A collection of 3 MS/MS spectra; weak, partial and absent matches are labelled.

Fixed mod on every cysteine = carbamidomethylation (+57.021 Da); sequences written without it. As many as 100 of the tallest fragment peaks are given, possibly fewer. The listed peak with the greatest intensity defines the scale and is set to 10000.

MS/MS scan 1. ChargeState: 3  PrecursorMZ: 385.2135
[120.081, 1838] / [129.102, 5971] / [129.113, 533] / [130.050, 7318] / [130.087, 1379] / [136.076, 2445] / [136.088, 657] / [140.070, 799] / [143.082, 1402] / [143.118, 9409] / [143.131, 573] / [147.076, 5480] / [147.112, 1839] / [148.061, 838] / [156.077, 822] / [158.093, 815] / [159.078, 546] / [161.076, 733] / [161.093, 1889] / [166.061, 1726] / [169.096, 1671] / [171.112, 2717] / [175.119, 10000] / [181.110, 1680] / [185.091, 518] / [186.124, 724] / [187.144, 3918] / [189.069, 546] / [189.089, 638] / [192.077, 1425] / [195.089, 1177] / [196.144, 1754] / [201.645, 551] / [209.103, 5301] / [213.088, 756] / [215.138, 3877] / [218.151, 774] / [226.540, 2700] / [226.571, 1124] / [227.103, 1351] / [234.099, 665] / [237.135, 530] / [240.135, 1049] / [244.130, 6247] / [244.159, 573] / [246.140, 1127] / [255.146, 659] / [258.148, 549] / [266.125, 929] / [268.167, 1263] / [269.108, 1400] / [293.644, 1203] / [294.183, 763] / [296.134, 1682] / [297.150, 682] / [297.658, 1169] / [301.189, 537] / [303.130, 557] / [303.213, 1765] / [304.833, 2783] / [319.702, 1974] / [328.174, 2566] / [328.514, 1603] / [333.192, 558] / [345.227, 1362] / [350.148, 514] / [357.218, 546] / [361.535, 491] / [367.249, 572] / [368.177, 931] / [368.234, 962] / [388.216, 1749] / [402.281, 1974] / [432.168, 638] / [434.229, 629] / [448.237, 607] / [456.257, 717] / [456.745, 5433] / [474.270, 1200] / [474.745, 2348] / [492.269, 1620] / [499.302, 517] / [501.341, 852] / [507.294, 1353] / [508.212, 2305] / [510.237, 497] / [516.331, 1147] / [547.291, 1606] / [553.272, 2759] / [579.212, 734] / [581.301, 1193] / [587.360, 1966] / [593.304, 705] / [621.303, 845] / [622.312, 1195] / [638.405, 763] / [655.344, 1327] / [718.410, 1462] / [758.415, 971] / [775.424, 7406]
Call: AVAHGMANVKR, probability 0.99
PTMs: none; Backbone bonds with an ion: 10 of 10; Order not fixed by the main ion series: none
Interpreted peaks: Imm-R at 129.113, a2 at 143.118, y1-NH3 at 158.093, b2 at 171.112, y1 at 175.119, y3++ at 201.645, internal AHG at 266.125, y5++ at 294.183, y2 at 303.213, y8+++ at 304.833, y9+++ at 328.514, y10+++ at 361.535, y7++ at 388.216, y3 at 402.281, y8-NH3++ at 448.237, y8++ at 456.745, y9++ at 492.269, y4-NH3 at 499.302, y4 at 516.331, y5 at 587.360, y6 at 718.410, y7 at 775.424

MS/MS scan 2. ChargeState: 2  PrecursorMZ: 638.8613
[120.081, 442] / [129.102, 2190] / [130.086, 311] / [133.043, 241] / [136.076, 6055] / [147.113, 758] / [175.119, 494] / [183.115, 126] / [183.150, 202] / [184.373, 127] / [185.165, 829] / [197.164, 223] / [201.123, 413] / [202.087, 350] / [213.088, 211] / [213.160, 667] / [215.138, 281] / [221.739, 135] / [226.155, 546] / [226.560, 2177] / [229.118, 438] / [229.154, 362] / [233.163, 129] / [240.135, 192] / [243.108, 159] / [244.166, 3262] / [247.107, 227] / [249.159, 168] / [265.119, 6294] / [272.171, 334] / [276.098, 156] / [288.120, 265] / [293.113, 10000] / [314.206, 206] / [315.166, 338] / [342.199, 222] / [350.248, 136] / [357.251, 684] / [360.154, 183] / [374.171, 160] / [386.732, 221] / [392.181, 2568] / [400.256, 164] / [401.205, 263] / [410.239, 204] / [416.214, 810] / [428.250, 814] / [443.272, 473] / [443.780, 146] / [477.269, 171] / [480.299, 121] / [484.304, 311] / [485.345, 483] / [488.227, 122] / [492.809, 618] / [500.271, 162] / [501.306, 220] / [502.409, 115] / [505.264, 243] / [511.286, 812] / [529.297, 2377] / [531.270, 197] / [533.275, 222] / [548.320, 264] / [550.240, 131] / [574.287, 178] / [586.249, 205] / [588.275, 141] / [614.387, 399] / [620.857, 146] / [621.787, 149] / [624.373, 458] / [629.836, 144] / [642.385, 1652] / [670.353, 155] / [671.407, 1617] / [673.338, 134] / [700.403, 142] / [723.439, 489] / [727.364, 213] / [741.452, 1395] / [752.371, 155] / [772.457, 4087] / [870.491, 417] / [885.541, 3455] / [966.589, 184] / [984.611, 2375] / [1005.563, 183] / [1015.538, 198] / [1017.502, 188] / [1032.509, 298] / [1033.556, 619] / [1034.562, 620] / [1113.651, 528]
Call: YEVLTGEKLPK, probability 0.50 or YEVITGEKLPK, probability 0.50
Interpreted peaks (top candidate): y1-H2O at 129.102, y1-NH3 at 130.086, Imm-Y at 136.076, y1 at 147.113, internal VL-CO at 185.165, internal EV-CO at 201.123, internal VL at 213.160, internal LT at 215.138, y2-H2O at 226.155, internal EV at 229.118, y2 at 244.166, a2 at 265.119, internal TGE at 288.120, b2 at 293.113, internal VLT at 314.206, internal GEK at 315.166, y3 at 357.251, b3-H2O at 374.171, y7++ at 386.732, b3 at 392.181, internal LTGE at 401.205, internal TGEK at 416.214, internal GEKL at 428.250, y8++ at 443.272, a4 at 477.269, y4 at 485.345, y9++ at 492.809, b4 at 505.264, y10-H2O++ at 548.320, y5 at 614.387, y6 at 671.407, y7 at 772.457, y8 at 885.541, y9 at 984.611, a9 at 1005.563, b9-H2O at 1015.538, b9 at 1033.556, b9 M+1 at 1034.562, y10 at 1113.651

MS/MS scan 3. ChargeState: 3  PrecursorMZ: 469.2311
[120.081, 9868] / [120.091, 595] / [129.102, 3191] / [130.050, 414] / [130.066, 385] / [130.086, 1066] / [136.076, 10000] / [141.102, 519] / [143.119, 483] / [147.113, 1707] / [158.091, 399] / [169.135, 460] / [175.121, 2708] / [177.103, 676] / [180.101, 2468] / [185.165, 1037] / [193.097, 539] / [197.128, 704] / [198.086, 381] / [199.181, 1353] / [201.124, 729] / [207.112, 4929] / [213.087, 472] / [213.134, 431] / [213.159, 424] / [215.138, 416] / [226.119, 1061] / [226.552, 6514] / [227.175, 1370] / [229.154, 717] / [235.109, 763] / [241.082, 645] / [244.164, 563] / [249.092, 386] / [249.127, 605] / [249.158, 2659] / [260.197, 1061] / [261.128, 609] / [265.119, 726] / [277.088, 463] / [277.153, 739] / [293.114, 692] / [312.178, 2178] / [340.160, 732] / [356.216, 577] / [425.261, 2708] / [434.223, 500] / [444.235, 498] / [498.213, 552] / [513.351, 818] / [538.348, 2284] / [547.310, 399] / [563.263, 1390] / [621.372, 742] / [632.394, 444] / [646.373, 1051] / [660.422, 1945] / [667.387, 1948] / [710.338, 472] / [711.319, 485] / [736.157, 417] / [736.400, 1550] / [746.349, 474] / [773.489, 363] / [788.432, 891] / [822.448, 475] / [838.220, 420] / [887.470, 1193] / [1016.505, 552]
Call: IM(ox)EEGYELIHR, probability 0.99
PTMs: oxidation on M2; Backbone bonds with an ion: 8 of 10; Order not fixed by the main ion series: I1-M2, G5-Y6
Interpreted peaks: Imm-Y at 136.076, y1-NH3 at 158.091, y1 at 175.121, b2-CH4SO at 197.128, y3++ at 213.134, b2 at 261.128, y2 at 312.178, internal ELI at 356.216, y3 at 425.261, y7++ at 444.235, y4 at 538.348, y5 at 667.387, y7 at 887.470, y8 at 1016.505

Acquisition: Taxonomy: Fervidobacterium changbaicum. Conditions of this sample: strain: CBS-1; genome: CP026721. For digestion, trypsin was used. Data were collected on Orbitrap Exploris 480.